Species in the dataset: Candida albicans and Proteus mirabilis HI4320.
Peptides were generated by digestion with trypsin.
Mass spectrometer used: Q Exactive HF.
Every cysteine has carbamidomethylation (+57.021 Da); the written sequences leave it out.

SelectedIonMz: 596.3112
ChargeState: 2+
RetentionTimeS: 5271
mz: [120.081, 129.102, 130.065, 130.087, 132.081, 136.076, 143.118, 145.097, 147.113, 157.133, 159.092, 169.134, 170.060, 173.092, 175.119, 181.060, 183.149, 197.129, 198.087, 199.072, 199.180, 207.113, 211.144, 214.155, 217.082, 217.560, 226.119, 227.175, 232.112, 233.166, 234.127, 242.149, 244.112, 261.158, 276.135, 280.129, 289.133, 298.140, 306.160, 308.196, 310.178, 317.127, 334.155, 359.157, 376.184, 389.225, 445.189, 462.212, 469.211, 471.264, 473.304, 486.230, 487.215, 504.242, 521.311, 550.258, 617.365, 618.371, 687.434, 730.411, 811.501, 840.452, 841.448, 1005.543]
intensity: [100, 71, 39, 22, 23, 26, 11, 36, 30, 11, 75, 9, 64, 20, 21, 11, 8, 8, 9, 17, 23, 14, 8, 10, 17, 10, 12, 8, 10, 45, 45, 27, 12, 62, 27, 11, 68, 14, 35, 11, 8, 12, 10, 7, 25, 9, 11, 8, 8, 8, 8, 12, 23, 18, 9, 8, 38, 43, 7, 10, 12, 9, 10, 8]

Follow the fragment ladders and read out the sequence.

Precursor (2+) at m/z 596.3112: neutral mass 1190.608 Da.

y ions in order from the C-terminus, measured from water plus a proton (19.018):
y1 147.113: +128.095 = K
y2 261.158: +114.045 = N
y3 376.184: +115.026 = D
y4 504.242: +128.058 = Q
y6 730.411: +226.169 = perhaps L/I + L/I
y8 1005.543: +275.132 = possibly F + Q, or K + M(+15.99)
Mass difference, last y ion to MH+: 186.07 = W

The b-ion series, read from the N-terminus, with a start of 1.007 (one proton):
b2 334.155: +333.148 = possibly F + W
b3 462.212: +128.057 = Q

Given the precursor mass, the b ion at 334.155 and the y ion at 1005.543 break bonds that are 147.08 apart: F

Sequence with mass gaps: WFQ(226.169 Da)QDNK.

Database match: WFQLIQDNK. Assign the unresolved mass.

- LI: calculated 226.168, observed 226.169
Peptide mass: 1190.608 Da (calculated).

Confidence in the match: high
Assigned peaks:
mz,ion
120.08,imm. F
129.10,y(1)-H2O
130.09,y(1)-NH3
147.11,y(1)
159.09,imm. W
244.11,y(4)-NH3^2+
261.16,y(2)
306.16,a(2)
334.16,b(2)
359.16,y(3)-NH3
376.18,y(3)
445.19,b(3)-NH3
462.21,b(3)
486.23,y(4)-H2O
487.22,y(4)-NH3
504.24,y(4)
730.41,y(6)
840.45,y(7)-H2O
841.45,y(7)-NH3
1005.54,y(8)